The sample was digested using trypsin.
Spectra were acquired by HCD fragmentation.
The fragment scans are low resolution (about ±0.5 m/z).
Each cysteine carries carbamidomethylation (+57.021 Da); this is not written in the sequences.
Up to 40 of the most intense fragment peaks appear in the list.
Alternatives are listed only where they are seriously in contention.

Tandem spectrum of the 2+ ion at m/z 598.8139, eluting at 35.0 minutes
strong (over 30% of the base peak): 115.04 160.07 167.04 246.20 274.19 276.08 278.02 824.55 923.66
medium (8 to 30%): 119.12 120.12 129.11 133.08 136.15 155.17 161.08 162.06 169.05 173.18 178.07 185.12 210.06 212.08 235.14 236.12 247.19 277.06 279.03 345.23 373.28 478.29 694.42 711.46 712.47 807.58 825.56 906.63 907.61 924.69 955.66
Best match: CLVLSTRPHN
Probability: 85%
Lower-ranked matches: nothing close
Precursor mass error: +0.1 ppm
Explained intensity: 42%
Cleavages seen: 3 of 9
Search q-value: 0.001
Neutral mass: 1195.613 Da
Termini: one end was not made by the enzyme
Peak labels: a2 at 246.20, b2 at 274.19, y8 at 923.66, y7 at 824.55, y1-H2O at 115.04, y7 13C at 825.56, y8 13C at 924.69, y6 at 711.46, b3 at 373.28, y1 or a1 at 133.08, a3 at 345.23, y6-NH3 at 694.42, y6 13C at 712.47